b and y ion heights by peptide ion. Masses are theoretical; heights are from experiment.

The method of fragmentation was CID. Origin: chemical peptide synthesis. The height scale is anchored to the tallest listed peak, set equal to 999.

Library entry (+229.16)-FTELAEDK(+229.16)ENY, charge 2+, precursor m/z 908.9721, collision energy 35
377.239: 130 "b1"
478.286: 100 "b2"
607.329: 390 "b3"
696.892: 210 "b8^2+"
720.413: 310 "b4"
761.414: 559 "b9^2+"
782.425: 929 "y4"
791.450: 250 "b5"
818.435: 999 "b10^2+"
897.452: 130 "y5"
920.493: 170 "b6"
1026.494: 200 "y6"
1035.520: 929 "b7"
1097.531: 330 "y7"
1210.615: 280 "y8"
1339.658: 100 "y9"
1440.706: 230 "y10"

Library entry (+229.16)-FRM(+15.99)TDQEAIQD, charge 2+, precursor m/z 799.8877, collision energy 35
262.103: 42 "y2"
375.187: 56 "y3"
377.239: 28 "b1"
446.225: 28 "y4"
448.729: 14 "b5^2+"
533.340: 14 "b2"
575.267: 42 "y5"
577.279: 310 "b7^2+"
611.772: 42 "y10^2+"
612.798: 324 "b8^2+"
669.340: 999 "b9^2+"
680.375: 28 "b3"
703.326: 225 "y6"
733.369: 971 "b10^2+"
781.423: 42 "b4"
818.353: 56 "y7"
896.450: 422 "b5"
1024.508: 28 "b6"
1066.436: 14 "y9"
1153.551: 42 "b7"
1222.537: 14 "y10"
1224.588: 42 "b8"
1337.672: 113 "b9"

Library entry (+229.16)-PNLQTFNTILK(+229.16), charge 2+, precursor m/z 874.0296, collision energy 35
376.276: 939 "y1"
441.266: 480 "b2"
489.360: 879 "y2"
554.350: 549 "b3"
602.444: 360 "y3"
653.900: 180 "y9^2+"
682.409: 999 "b4"
703.492: 370 "y4"
710.922: 10 "y10^2+"
783.456: 470 "b5"
817.534: 539 "y5"
930.525: 360 "b6"
964.603: 609 "y6"
1044.568: 460 "b7"
1065.651: 979 "y7"
1145.615: 509 "b8"
1193.709: 679 "y8"
1258.699: 669 "b9"
1306.793: 250 "y9"
1371.783: 699 "b10"
1420.836: 100 "y10"

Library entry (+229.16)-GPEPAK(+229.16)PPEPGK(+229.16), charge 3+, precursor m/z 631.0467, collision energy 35
265.679: 20 "y3^2+"
287.192: 60 "b1"
376.276: 80 "y1"
378.726: 10 "y5^2+"
384.244: 10 "b2"
427.253: 240 "y6^2+"
433.297: 30 "y2"
513.287: 260 "b3"
519.821: 999 "b6^2+"
530.350: 709 "y3"
568.347: 110 "b7^2+"
605.882: 60 "y7^2+"
610.340: 100 "b4"
616.874: 20 "b8^2+"
641.400: 40 "y8^2+"
659.393: 50 "y4"
681.377: 649 "b5"
689.927: 340 "y9^2+"
729.922: 10 "b10^2+"
754.448: 10 "y10^2+"
756.445: 110 "y5"
758.432: 30 "b11^2+"
802.974: 150 "y11^2+"
853.498: 629 "y6"
1038.635: 130 "b6"

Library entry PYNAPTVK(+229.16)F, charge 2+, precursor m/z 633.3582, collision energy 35
261.123: 70 "b2"
375.166: 240 "b3"
410.760: 70 "y5^2+"
446.203: 370 "b4"
503.300: 30 "y7^2+"
523.344: 140 "y2"
543.256: 20 "b5"
550.819: 519 "b8^2+"
584.832: 20 "y8^2+"
622.413: 30 "y3"
723.460: 40 "y4"
743.372: 50 "b7"
820.513: 999 "y5"
891.550: 140 "y6"
1005.593: 150 "y7"

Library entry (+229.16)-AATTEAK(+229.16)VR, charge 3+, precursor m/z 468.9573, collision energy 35
175.119: 180 "y1"
274.187: 16 "y2"
301.207: 49 "b1"
351.745: 688 "y4^2+"
372.244: 98 "b2"
416.266: 49 "y5^2+"
473.292: 49 "b3"
517.314: 65 "y7^2+"
552.832: 229 "y8^2+"
566.342: 999 "b7^2+"
574.340: 131 "b4"
615.877: 557 "b8^2+"
631.445: 33 "y3"
702.482: 49 "y4"
703.382: 311 "b5"
774.419: 16 "b6"

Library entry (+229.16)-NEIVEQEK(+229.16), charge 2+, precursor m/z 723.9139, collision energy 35
344.213: 240 "b1"
376.276: 539 "y1"
473.256: 999 "b2"
487.790: 40 "y6^2+"
505.318: 280 "y2"
552.311: 20 "y7^2+"
586.340: 829 "b3"
633.377: 599 "y3"
685.408: 579 "b4"
762.419: 539 "y4"
814.451: 539 "b5"
861.488: 869 "y5"
942.509: 250 "b6"
974.572: 639 "y6"
1071.552: 400 "b7"
1103.615: 240 "y7"

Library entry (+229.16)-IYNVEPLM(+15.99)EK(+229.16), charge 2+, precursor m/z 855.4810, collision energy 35
343.254: 596 "b1"
376.276: 403 "y1"
505.318: 242 "y2"
506.318: 419 "b2"
620.361: 838 "b3"
652.354: 81 "y3"
719.429: 999 "b4"
765.438: 48 "y4"
848.472: 806 "b5"
862.491: 387 "y5"
945.524: 64 "b6"
991.533: 612 "y6"
1058.608: 193 "b7"
1090.602: 129 "y7"
1204.645: 274 "y8"
1205.644: 210 "b8"
1334.686: 145 "b9"
1367.708: 370 "y9"